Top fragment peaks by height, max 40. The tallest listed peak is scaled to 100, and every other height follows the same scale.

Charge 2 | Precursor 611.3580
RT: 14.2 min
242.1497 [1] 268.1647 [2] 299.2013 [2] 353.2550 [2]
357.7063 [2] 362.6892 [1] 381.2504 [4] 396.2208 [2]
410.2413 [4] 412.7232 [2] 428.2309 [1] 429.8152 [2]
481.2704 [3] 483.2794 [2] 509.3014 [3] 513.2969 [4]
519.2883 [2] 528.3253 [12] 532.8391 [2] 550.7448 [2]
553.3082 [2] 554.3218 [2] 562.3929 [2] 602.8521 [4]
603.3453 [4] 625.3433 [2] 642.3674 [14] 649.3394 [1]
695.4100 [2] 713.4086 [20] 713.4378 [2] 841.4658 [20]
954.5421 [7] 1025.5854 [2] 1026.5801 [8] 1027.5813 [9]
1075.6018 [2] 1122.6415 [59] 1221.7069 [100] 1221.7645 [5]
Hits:
  VPALQANPQKR | 99%
Modified residues: none; Calculated mass: 1220.6990 Da; Mass error: +2.0 ppm; Share of listed intensity explained: 81%; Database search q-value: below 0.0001; Protein: Small ribosomal subunit protein uS12 (rpsL, Q57CQ3); Organism: Brucella abortus; Residues whose order the peaks leave open: P8-R11
What each peak is: 528.3253 [y4] | 642.3674 [y5] | 713.4086 [y6] | 841.4658 [y7] | 954.5421 [y8] | 1025.5854 [y9] | 513.2969 [y9(2+)] | 1122.6415 [y10] | 268.1647 [b3] | 381.2504 [b4] | 509.3014 [b5] | 625.3433 [y5-NH3] | 412.7232 [y7-NH3(2+)] | 553.3082 [y10-NH3(2+)] | 353.2550 [a4] | 1221.7069 [prec] | 242.1497 [int LQ] | 410.2413 [int PALQ]

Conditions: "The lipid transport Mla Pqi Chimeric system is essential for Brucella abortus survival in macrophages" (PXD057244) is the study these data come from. The sample analysed here came from Brucella abortus. Digestion of the proteins employed trypsin. Data acquired on timsTOF Pro.